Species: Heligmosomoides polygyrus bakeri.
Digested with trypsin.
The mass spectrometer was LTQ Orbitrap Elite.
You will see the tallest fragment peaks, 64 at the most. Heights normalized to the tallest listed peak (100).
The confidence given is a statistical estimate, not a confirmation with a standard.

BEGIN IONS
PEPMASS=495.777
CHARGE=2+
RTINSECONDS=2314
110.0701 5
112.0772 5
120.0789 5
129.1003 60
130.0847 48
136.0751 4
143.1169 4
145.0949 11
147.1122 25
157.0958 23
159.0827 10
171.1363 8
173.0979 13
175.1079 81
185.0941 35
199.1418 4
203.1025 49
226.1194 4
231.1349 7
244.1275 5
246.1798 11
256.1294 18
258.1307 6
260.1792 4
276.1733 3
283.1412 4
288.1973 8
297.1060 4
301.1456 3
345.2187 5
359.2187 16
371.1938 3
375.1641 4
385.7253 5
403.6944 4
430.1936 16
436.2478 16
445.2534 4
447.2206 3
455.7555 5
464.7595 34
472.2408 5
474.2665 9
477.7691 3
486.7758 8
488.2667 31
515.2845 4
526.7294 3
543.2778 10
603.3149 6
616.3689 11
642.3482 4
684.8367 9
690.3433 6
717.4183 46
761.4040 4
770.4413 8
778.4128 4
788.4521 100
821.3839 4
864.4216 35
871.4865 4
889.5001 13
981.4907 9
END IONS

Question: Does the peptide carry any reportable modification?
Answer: The answer is no.

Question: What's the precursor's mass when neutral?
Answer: Mass (neutral) 989.539 Da, computed as (m/z − 1.00728) × 2.

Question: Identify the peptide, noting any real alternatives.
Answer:
1. TTATQEIVK, probability 0.99

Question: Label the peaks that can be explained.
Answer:
* 130.0847 = y1-NH3
* 147.1122 = y1
* 175.1079 = a2
* 185.0941 = b2-H2O
* 203.1025 = b2
* 246.1798 = y2
* 256.1294 = b3-H2O
* 371.1938 = internal QEI
* 385.7253 = y7-H2O++
* 430.1936 = internal ATQE
* 436.2478 = y8-H2O++
* 445.2534 = y8++
* 472.2408 = internal TQEI
* 486.7758 = p-H2O++
* 616.3689 = y5
* 717.4183 = y6
* 770.4413 = y7-H2O
* 788.4521 = y7
* 871.4865 = y8-H2O
* 889.5001 = y8

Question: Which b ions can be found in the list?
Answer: b2.

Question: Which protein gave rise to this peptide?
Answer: Venom allergen/ancylostoma secreted protein-like 1 isoform 2 (G4XWW4), residues 369 to 377.

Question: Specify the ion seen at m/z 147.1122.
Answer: Peak m/z 147.1122 -> y1: the last residue (K), charge 1+.

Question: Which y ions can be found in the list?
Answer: y1, y2, y5, y6, y7 and y8.